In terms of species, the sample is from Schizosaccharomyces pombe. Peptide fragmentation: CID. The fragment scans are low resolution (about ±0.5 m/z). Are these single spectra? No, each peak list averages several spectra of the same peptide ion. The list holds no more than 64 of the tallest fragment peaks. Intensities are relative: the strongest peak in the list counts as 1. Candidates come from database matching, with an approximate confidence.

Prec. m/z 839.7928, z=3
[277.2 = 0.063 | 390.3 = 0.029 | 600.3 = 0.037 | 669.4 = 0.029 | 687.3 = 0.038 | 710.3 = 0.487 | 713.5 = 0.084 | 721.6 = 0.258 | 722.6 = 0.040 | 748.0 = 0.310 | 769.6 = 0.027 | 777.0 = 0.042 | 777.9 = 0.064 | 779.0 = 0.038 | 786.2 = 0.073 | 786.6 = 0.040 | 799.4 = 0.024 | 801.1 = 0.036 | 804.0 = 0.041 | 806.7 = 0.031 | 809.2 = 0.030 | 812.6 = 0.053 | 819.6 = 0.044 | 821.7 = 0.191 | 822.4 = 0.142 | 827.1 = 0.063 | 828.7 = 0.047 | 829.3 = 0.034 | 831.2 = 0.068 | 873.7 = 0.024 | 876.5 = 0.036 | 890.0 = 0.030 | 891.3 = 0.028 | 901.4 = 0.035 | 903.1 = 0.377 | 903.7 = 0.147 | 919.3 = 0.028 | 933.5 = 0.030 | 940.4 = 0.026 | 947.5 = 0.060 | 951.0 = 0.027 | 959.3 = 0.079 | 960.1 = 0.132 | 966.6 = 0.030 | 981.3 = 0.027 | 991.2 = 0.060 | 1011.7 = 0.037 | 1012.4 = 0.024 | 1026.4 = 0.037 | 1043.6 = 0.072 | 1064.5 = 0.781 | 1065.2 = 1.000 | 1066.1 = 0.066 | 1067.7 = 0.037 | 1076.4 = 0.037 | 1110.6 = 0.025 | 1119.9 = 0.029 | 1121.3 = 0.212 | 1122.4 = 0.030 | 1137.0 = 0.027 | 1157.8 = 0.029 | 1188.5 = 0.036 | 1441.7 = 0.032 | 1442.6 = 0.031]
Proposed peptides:
#1 LYLPLLYAEPGVHFIESSEVLK (good, 90%)
PTMs: none
Theoretical neutral mass: 2516.3567 Da
Intensity explained: 50%
From protein: Phosphatidate cytidylyltransferase, mitochondrial (tam41, O74339)
Taxon: Schizosaccharomyces pombe
Identified fragments: b2 277.2; b3 390.3; b5 600.3; y19^3+ 710.3; b6 713.5; y13^2+ 721.6; y20^3+ 748.0; y14^2+ 786.2; y15^2+ 821.7; b7 876.5; y16^2+ 903.1; b8 947.5; y19^2+ 1064.5; y20^2+ 1121.3; y13 1441.7; y13 13C 1442.6